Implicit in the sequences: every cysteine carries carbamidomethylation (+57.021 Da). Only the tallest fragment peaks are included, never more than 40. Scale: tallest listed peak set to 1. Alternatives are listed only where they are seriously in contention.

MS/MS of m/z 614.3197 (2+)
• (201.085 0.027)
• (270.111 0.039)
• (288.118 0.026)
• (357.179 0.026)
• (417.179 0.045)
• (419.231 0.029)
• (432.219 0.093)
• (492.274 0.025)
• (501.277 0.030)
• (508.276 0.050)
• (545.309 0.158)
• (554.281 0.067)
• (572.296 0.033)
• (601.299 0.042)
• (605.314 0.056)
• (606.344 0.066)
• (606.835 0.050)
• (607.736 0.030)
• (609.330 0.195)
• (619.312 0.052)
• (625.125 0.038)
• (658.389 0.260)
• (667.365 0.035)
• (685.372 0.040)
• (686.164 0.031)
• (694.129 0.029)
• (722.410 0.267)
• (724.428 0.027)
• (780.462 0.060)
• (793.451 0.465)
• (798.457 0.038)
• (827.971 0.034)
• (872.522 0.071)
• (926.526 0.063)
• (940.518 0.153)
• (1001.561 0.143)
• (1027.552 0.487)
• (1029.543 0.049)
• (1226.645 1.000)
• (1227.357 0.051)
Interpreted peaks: y3 508.276, y4 609.330, y5 722.410, y6 793.451, y7 940.518, y8 1027.552, b2 201.085, b3 288.118, b6 619.312, b3-H2O 270.111, b4-H2O 417.179, b6-H2O 601.299, p-H2O++ 605.314, SFAL internal 419.231
Call: AESFALTM[+15.9949]K[+86.0368]K
Conf.: 0.85
Modified residues: oxidation on M8 and hydroxyisobutyrylation on K9 | Bonds covered: 6 of 9 | From protein: UDP-glucuronosyltransferase 3A2 (Ugt3a2, Q8JZZ0) | Location: 417-426 | Neutral mass: 1226.625 Da

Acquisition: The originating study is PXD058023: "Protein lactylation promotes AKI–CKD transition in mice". Sampled organism(s): Mus musculus. Conditions of this sample: material: kidney. Protease: trypsin. Analysis was carried out on timsTOF Pro. Charge deconvolution was applied to those fragments whose charge was readable.